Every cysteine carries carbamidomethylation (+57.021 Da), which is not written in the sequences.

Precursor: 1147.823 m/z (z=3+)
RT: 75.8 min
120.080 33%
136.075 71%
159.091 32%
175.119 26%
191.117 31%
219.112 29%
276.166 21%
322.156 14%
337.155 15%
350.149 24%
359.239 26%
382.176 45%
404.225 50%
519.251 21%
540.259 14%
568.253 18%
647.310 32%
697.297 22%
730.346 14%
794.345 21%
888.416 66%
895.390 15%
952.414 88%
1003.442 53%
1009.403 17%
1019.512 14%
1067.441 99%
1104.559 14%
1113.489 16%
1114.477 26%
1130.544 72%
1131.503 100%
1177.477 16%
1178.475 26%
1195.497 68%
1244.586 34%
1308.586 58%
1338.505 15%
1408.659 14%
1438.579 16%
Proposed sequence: FAYWEGSFQDKDDNDSEVLQDGTM(+15.99)QDQTR
Confidence in the match: 99%
Theoretical neutral mass: 3440.4375 Da
Share of listed intensity explained: 81%
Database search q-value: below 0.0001
Residues the ladder does not order: F1-A2, G6-V18
Ion assignments: 1131.50 [y10-CH4SO]; 1067.44 [y9]; 952.41 [y8]; 136.08 [Imm-Y]; 1195.50 [y10]; 888.42 [y8-CH4SO]; 1308.59 [y11]; 1003.44 [y9-CH4SO]; 404.23 [y3]; 382.18 [b3]; 1244.59 [y11-CH4SO]; 120.08 [Imm-F]; 159.09 [Imm-W]; 647.31 [y5]; 191.12 [a2]; 219.11 [b2]; 175.12 [y1]; 1178.48 [y10-NH3]; 350.15 [YW internal]; 697.30 [b5]; 794.35 [y6]; 519.25 [y4]; 276.17 [y2]; 568.25 [b4]; 895.39 [y7]; 730.35 [y6-CH4SO]; 322.16 [YW-CO internal]; 540.26 [a4]

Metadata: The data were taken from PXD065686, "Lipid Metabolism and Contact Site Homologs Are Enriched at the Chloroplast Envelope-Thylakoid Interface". Material from Lathyrus oleraceus was analysed. Conditions of this sample: material: chloroplast membrane fraction; extract: sucrose gradient membrane fraction, in-gel tryptic digest. The peptides come from proteins digested with trypsin. For these measurements the instrument was Orbitrap Eclipse.